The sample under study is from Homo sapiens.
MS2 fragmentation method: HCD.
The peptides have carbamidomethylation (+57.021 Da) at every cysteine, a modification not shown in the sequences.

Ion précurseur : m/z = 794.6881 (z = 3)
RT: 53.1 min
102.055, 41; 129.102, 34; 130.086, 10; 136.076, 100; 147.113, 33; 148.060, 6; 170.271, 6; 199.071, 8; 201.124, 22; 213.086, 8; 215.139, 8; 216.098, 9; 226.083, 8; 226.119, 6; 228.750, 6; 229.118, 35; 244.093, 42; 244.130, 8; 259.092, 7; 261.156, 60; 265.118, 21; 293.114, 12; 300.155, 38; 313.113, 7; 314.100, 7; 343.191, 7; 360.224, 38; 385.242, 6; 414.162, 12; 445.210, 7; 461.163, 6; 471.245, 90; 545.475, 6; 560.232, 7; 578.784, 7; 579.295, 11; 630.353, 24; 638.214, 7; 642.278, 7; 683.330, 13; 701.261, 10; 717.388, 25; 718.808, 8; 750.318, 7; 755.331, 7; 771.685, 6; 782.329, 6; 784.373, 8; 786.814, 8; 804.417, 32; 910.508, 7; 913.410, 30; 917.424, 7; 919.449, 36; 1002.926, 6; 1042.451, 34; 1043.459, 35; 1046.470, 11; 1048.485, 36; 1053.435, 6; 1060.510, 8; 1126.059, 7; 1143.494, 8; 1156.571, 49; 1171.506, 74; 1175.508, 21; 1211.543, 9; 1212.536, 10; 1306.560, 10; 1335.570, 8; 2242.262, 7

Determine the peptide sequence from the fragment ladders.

The neutral mass is 2381.042 Da for the 3+ precursor at m/z 794.6881.

The y series is read from the C-terminus and starts from water plus a proton (19.018):
y1 147.113: +128.095 = K
y2 261.156: +114.043 = N
y3 360.224: +99.068 = V
y(n) 630.353: +270.129 = a gap consistent with N + R
y(n) 717.388: +87.035 = S
y(n) 804.417: +87.029 = S
y(n) 919.449: +115.032 = D
y(n) 1048.485: +129.036 = E
y(n) 1211.543: +163.058 = Y
Last y ion to MH+: 1170.51 = a stretch of undetermined residues

Reading the b ions from the N-terminus, with a proton (1.007) as the start:
b2 343.191: +342.184 = a gap consistent with R + W
b3 471.245: +128.054 = Q
b5 683.330: +212.085 = a gap consistent with D + P
b6 784.373: +101.043 = T
b7 913.410: +129.037 = E
b8 1042.451: +129.041 = E
b9 1171.506: +129.055 = E

That gives [342.184]Q[212.085]TEEEYEDSS[270.129]VNK; these steps do not settle the rest.

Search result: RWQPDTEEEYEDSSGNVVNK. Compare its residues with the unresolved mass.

- RW: calculated 342.180, observed 342.184
- PD: calculated 212.080, observed 212.085
- GNV: calculated 270.133, observed 270.129
The whole peptide comes to 2381.041 Da, against 2381.042 measured.

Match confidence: 99%
Peaks accounted for: immonium E (102.055); y1-H2O (129.102); y1-NH3 (130.086); immonium Y (136.076); y1 (147.113); PD internal (213.086); QP internal (226.119); y2-NH3 (244.130); EE internal (259.092); y2 (261.156); EY-CO internal (265.118); EY internal (293.114); b2 (343.191); y3 (360.224); b3 (471.245); y6 (630.353); b5 (683.330); PDTEEE internal (701.261); y7 (717.388); b6 (784.373); y8 (804.417); b7 (913.410); y9 (919.449); b17-H2O++ (1002.926); b8 (1042.451); b8 M+1 (1043.459); y10 (1048.485); b9 (1171.506); y11 (1211.543)